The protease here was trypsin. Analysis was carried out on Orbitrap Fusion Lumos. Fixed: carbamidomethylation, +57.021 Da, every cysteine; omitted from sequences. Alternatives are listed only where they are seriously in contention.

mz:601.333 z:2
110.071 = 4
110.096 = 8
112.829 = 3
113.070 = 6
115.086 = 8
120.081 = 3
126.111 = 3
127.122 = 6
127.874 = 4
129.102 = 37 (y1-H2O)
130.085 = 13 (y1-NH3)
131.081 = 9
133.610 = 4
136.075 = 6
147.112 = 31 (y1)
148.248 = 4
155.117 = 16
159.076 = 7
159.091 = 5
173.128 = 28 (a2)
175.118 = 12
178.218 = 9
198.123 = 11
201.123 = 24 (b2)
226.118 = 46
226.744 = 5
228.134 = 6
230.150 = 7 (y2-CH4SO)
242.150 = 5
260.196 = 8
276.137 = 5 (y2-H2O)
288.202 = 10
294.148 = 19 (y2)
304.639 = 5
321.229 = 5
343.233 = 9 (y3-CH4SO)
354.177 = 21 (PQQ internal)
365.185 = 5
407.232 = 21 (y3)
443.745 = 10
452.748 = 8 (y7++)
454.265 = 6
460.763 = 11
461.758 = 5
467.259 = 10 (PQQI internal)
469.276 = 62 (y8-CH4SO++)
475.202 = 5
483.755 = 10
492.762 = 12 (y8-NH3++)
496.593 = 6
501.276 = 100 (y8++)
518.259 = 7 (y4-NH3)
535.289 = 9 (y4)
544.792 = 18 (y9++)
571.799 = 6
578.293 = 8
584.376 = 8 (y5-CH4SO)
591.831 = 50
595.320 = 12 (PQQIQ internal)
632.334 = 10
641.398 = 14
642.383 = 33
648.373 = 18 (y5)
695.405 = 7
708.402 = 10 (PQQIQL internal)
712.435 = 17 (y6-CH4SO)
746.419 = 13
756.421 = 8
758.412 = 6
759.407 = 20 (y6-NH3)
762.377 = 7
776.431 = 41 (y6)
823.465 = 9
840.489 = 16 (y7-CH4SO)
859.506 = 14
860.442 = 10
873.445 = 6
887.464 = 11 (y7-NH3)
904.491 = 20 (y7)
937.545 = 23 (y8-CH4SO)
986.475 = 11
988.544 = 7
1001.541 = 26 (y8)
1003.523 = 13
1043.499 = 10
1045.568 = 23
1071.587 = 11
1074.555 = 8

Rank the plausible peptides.
LSPQQIQLM[+15.9949]K (near certain)

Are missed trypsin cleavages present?
None.

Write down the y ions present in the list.
y1, y2, y3, y4, y5, y6, y7, y8 and y9.

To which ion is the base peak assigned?
The annotation at m/z 501.276 is y8++, which stands for the last 8 residues (PQQIQLMK), charge 2+.